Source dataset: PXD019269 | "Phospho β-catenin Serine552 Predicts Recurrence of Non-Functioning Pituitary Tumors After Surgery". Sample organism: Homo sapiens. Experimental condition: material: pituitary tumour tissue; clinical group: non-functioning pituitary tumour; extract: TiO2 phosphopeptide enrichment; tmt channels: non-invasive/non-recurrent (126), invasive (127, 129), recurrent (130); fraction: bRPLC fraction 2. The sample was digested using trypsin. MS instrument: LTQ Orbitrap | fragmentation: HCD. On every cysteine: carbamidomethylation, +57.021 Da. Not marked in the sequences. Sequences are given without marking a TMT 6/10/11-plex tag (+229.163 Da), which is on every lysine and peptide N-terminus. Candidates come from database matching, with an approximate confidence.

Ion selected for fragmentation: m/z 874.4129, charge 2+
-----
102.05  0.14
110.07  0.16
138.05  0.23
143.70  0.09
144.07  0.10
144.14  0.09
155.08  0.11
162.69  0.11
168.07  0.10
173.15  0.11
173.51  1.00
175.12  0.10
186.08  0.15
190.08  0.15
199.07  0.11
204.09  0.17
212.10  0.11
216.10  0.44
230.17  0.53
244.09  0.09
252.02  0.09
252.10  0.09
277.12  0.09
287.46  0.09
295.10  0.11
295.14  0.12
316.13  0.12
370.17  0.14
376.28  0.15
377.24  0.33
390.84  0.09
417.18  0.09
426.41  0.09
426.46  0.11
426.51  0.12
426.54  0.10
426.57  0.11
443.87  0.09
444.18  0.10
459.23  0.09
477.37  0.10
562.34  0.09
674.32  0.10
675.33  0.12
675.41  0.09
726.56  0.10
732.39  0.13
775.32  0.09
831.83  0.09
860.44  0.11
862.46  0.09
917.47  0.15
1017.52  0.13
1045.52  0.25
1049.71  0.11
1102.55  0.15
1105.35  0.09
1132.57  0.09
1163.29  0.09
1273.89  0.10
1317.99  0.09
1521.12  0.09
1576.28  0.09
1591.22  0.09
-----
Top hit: FPSGNQGGAGPSQGSGGG
Reliability: 90%
Modified residues: only the fixed ones
Molecular formula: C69[13C]4H111N22[15N]O27
Theoretical neutral mass: 1746.8124 Da
Bonds covered: 8 of 17
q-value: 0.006
Protein: Transitional endoplasmic reticulum ATPase (VCP, P55072)
Residues: 773-790
Species: Homo sapiens
Cleavage: one end was not made by the enzyme
Assignments: 190.08 = y3 | 230.17 = intact tag | 277.12 = y4 | 316.13 = y5-18 | 377.24 = b1 | 444.18 = y6-18 | 732.39 = b5 | 860.44 = b6 | 917.47 = b7 | 1045.52 = b9 | 1102.55 = b10